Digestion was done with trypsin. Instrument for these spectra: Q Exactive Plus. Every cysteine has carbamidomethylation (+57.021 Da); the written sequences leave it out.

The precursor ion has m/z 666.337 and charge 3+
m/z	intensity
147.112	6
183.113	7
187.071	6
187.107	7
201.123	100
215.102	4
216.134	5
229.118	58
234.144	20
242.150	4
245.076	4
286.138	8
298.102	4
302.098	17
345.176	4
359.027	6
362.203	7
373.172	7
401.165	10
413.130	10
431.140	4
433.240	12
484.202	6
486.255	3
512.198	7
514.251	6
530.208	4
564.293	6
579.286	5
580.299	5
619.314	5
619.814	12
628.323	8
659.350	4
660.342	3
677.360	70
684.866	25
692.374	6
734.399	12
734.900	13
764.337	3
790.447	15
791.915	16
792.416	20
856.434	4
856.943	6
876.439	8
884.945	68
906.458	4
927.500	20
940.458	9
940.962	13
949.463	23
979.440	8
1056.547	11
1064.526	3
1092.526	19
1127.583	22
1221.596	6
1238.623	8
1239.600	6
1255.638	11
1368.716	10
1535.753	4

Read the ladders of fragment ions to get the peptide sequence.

A precursor at m/z 666.337 with charge 3+ means a neutral mass of 1995.989 Da.

The y ladder begins at 19.018 (water plus a proton) and is read from the C-terminus:
y1 147.112: +128.094 = K
y2 234.144: +87.032 = S
y3 362.203: +128.059 = Q
y4 433.240: +71.037 = A
y6 677.360: +244.120 = a gap that could be F + P, or L/I + M
y7 790.447: +113.087 = L/I
y8 927.500: +137.053 = H
y9 1056.547: +129.047 = E
y10 1127.583: +71.036 = A
y11 1255.638: +128.055 = Q
y12 1368.716: +113.078 = L/I
Spacing between the final y ion and MH+: 628.28 = a gap (residues unknown)

b series read N-terminus first; origin at a proton (1.007):
b2 229.118: +228.111 = a gap that could be D + L/I, or E + V, or M + P
b3 286.138: +57.020 = G
b5 530.208: +244.070 = a gap that could be D + E, or M(+15.99) + P

Between the cleavages of b 530.208 and y 1368.716, by the precursor mass: 99.08 = V

From these steps alone: {228.111}G{244.070}VLQAEHL{244.120}AQSK. L is written for L/I.

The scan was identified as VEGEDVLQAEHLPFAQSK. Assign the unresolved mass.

- VE: calculated 228.111, observed 228.111
- ED: calculated 244.070, observed 244.070
- PF: calculated 244.121, observed 244.120
The whole peptide comes to 1995.990 Da, against 1995.989 measured.

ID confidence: secure, 99%
What each peak is: y1 at 147.112; EG internal at 187.071; DV-CO internal at 187.107; a2 at 201.123; DV internal at 215.102; y2-H2O at 216.134; b2 at 229.118; y2 at 234.144; LQ internal at 242.150; ED internal at 245.076; b3 at 286.138; GED internal at 302.098; y3-NH3 at 345.176; y3 at 362.203; GEDV internal at 401.165; EGED internal at 431.140; y4 at 433.240; b5-H2O at 512.198; b5 at 530.208; y10^2+ at 564.293; y11-H2O^2+ at 619.314; y11-NH3^2+ at 619.814; y11^2+ at 628.323; y6-H2O at 659.350; y6 at 677.360; y12^2+ at 684.866; y13^2+ at 734.399; y13^2+ isotope at 734.900; y7 at 790.447; y14^2+ at 791.915; y14^2+ isotope at 792.416; y15^2+ at 856.434; y16-NH3^2+ at 876.439; y16^2+ at 884.945; y8 at 927.500; y17-H2O^2+ at 940.458; y17-H2O^2+ isotope at 940.962; y17^2+ at 949.463; y9 at 1056.547; y10 at 1127.583; y11-NH3 at 1238.623; y11 at 1255.638; y12 at 1368.716